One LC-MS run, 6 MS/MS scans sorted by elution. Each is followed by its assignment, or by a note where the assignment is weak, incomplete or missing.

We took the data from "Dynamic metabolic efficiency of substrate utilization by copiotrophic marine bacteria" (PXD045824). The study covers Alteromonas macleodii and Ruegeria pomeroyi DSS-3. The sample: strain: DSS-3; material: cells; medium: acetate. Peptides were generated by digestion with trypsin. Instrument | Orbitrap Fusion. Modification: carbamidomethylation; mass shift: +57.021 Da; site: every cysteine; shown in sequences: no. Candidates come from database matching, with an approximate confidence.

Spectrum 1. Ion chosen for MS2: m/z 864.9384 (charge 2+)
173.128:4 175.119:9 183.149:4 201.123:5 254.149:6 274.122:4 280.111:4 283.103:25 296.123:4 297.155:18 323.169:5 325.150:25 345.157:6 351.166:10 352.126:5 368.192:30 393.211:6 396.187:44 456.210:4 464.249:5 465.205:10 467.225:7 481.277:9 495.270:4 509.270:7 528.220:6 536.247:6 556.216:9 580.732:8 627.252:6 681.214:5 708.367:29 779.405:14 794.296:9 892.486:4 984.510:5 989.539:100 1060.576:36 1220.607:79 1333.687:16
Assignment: N(-17.03)GGIAICAPIAPYATTR 0.70
Ion assignments:
y1+: 175.119
int(IC): 274.122
a4+: 297.155
b4+: 325.150
int(AIC): 345.157
a5+: 368.192
b5+: 396.187
a6+: 481.277
y9++: 495.270
b6+: 509.270
y6+: 708.367
y7+: 779.405
y8+: 892.486
y9+: 989.539
y10+: 1060.576
y11+: 1220.607
y12+: 1333.687

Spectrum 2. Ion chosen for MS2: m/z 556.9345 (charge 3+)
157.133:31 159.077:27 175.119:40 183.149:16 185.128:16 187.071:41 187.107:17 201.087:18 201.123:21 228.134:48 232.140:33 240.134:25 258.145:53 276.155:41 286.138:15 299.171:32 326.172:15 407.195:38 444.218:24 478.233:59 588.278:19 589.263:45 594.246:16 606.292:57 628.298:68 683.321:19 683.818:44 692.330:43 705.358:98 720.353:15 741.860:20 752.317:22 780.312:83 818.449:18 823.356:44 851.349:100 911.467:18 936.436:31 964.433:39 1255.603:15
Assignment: ADVQGSAEAIVQAMEK and a sodium ion in place of a proton (+21.982 Da), position not fixed by the fragments 0.90
Ion assignments:
int(AI-CO): 157.133
a2+: 159.077
int(AI): 185.128
b2+: 187.071
int(VQ): 228.134
a3+: 258.145
y2+: 276.155
b3+: 286.138
int(VQA): 299.171
y3+: 407.195
y4+: 478.233
y5-H2O+: 588.278
y5-NH3+: 589.263
y5+: 606.292
y12++: 628.298
y13-H2O++: 683.321
y13-NH3++: 683.818
y13++: 692.330
y6+: 705.358
y14++: 741.860
a8+: 752.317
b8+: 780.312
y7+: 818.449
a9+: 823.356
b9+: 851.349
a10+: 936.436
b10+: 964.433
y12+: 1255.603

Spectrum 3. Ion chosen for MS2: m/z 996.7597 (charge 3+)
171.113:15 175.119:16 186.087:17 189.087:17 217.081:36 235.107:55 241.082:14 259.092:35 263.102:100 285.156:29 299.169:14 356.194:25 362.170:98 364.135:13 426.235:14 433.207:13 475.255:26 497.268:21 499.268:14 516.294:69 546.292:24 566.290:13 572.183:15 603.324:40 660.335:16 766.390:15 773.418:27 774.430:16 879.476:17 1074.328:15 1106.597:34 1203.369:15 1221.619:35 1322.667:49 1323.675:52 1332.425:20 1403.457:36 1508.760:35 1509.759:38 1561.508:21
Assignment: DFVIANISAPSGLAASAAEEEDEEGESEE plus a sodium ion in place of a proton (+21.982 Da), site not determined 0.40
Ion assignments:
int(GL): 171.113
int(AN): 186.087
int(SE-CO): 189.087
int(SE): 217.081
a2+: 235.107
y2-H2O+: 259.092
b2+: 263.102
int(IAN): 299.169
b3+: 362.170
y3+: 364.135
int(PSGLA): 426.235
b4+: 475.255
int(PSGLAA): 497.268
b5+: 546.292
y5+: 572.183
b6+: 660.335
b7+: 773.418
y9+: 1074.328
y10+: 1203.369
y11+: 1332.425
y12+: 1403.457

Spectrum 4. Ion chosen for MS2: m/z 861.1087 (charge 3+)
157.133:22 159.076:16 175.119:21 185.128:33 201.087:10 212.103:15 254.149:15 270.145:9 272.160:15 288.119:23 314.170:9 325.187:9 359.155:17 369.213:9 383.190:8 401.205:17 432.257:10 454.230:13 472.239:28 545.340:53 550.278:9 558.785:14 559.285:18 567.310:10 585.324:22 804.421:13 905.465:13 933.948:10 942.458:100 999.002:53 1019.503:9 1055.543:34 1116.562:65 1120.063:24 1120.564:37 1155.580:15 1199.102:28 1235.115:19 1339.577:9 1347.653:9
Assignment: IASAEILPTAVFTEPNTGSDLGSLR, carrying a sodium ion in place of a proton (+21.982 Da) at an undetermined site 0.90
Ion assignments:
a2+: 157.133
int(AS): 159.076
y1+: 175.119
b2+: 185.128
int(AE): 201.087
int(PN): 212.103
b3-H2O+: 254.149
int(PTA): 270.145
b3+: 272.160
int(SAE): 288.119
int(AEI): 314.170
b4-H2O+: 325.187
int(ASAE): 359.155
int(PTAV): 369.213
int(SAEI): 401.205
y4+: 432.257
b5-H2O+: 454.230
b5+: 472.239
y5+: 545.340
y11++: 558.785
y11++ isotope: 559.285
b6-H2O+: 567.310
b6+: 585.324
y8+: 804.421
y9+: 905.465
y18-NH3++: 933.948
y18++: 942.458
y19++: 999.002
y10+: 1019.503
y20++: 1055.543
y11+: 1116.562
y21++: 1120.063
y21++ isotope: 1120.564
y22++: 1155.580
y23++: 1199.102

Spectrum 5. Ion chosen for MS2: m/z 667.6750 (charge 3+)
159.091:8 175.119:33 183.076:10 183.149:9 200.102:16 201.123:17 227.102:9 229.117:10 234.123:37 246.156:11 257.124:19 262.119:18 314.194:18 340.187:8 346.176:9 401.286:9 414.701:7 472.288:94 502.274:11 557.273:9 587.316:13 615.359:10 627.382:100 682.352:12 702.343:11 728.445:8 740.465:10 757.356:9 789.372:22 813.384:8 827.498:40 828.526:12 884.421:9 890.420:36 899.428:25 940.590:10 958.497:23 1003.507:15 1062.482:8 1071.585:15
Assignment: AQGAPSGLMALLTSDDPSLR isolated at M+1 0.99
Ion assignments:
y1+: 175.119
b2-NH3+: 183.076
b2+: 200.102
b3+: 257.124
y4+: 472.288
int(PSGLMA): 557.273
y5+: 587.316
b8+: 682.352
y6+: 702.343
y7+: 789.372
b9+: 813.384
b10+: 884.421
y8+: 890.420
y9+: 1003.507

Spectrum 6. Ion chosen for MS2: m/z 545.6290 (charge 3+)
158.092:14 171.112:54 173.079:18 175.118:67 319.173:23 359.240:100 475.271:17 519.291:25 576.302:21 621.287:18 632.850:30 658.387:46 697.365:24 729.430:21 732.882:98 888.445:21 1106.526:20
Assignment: GLAELDLATALADLAR with a sodium ion in place of a proton (+21.982 Da) (unlocalised) 0.90
Ion assignments:
y1-NH3+: 158.092
b2+: 171.112
y1+: 175.118
y3+: 359.240
y11++: 576.302
b6+: 621.287
y12++: 632.850
y6+: 658.387
y13++: 697.365
y7+: 729.430
y14++: 732.882
b9-H2O+: 888.445